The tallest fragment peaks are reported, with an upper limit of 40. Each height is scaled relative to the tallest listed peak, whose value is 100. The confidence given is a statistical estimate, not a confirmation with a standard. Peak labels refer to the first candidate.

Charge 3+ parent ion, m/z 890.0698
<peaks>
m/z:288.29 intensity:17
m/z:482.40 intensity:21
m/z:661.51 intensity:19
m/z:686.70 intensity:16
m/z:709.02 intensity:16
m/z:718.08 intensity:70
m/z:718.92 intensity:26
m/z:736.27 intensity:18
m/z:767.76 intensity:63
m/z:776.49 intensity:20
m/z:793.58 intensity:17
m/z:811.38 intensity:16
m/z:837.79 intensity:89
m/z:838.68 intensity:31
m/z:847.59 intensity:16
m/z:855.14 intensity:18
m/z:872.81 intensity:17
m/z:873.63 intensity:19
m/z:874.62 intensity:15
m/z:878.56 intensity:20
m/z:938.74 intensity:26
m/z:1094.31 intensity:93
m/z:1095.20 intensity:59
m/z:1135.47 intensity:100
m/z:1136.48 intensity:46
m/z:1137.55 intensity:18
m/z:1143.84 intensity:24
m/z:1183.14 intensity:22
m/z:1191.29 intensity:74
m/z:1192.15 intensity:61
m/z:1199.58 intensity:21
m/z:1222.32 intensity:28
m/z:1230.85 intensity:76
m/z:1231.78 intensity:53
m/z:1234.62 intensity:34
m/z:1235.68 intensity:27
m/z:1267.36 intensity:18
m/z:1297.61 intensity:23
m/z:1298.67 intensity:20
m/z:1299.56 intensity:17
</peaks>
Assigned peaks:
m/z 1135.47: y(10)
m/z 1094.31: y(19)++
m/z 1230.85: y(21)++
m/z 1191.29: b(21)++
m/z 718.08: b(12)++
m/z 767.76: b(13)++
m/z 1136.48: y(10) iso1
m/z 1234.62: y(11)
m/z 1235.68: y(11) iso1
m/z 938.74: y(16)++
m/z 1143.84: y(20)++
m/z 1297.61: b(11)
m/z 482.40: b(4)
m/z 776.49: y(6)
m/z 1298.67: b(11) iso1
m/z 661.51: y(5)
m/z 736.27: y(13)++
m/z 288.29: y(2)
m/z 793.58: b(7)
m/z 847.59: y(7)
m/z 686.70: y(12)++
m/z 709.02: b(12)-H2O++
Ranking:
1) HAC[+71.0371]VPVDFEEVHVSSNADEEDIR, probability 0.70
2) other, probability 0.30
Measured neutral mass: 2667.188 Da

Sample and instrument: The sample comes from Mus musculus. The sample: run type: fraction series; material: brain; extract: whole proteome, in-gel tryptic digest; fraction: 9. Protein digestion was performed with trypsin. Instrument = LTQ Orbitrap; fragmentation = CID. Fragments were measured at unit resolution, so match them within 0.5 m/z.